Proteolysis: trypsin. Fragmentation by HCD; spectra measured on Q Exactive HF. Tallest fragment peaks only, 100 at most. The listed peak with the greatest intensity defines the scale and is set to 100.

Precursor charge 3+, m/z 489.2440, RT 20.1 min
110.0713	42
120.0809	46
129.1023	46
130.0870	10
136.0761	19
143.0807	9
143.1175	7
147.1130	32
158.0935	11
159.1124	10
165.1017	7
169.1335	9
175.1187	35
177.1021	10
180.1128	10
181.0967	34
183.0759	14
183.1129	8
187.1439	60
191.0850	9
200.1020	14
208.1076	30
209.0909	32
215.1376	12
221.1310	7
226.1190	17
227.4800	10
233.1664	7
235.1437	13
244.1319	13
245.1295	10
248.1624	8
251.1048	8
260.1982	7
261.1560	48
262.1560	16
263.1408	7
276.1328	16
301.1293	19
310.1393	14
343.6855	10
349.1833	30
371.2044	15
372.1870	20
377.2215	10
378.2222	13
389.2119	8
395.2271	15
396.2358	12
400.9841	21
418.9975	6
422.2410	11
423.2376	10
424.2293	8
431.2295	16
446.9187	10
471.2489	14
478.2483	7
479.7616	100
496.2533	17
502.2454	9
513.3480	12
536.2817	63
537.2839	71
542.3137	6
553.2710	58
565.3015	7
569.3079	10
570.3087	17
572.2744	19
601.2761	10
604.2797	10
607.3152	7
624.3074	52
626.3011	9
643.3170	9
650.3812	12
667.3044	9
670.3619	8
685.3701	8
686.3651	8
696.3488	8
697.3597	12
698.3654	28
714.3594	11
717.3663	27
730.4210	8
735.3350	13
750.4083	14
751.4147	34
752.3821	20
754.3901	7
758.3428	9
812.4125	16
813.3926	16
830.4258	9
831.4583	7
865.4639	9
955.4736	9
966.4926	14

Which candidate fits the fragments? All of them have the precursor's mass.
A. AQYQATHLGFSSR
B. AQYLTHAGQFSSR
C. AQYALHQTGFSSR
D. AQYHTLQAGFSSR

D: AQYHTLQAGFSSR.

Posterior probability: 99%
Marked peaks: H immonium at 110.07 | F immonium at 120.08 | Y immonium at 136.08 | y1-NH3+ at 158.09 | y1+ at 175.12 | b2-NH3+ at 183.08 | b2+ at 200.10 | y2+ at 262.16 | AGF internal at 276.13 | y3+ at 349.18 | y8-H2O++ at 424.23 | y4-H2O+ at 478.25 | y4+ at 496.25 | y5+ at 553.27 | b5+ at 601.28 | y6+ at 624.31 | a6+ at 686.37 | b6-H2O+ at 696.35 | b6+ at 714.36 | y7-NH3+ at 735.34 | y7+ at 752.38 | y8+ at 865.46 | y9+ at 966.49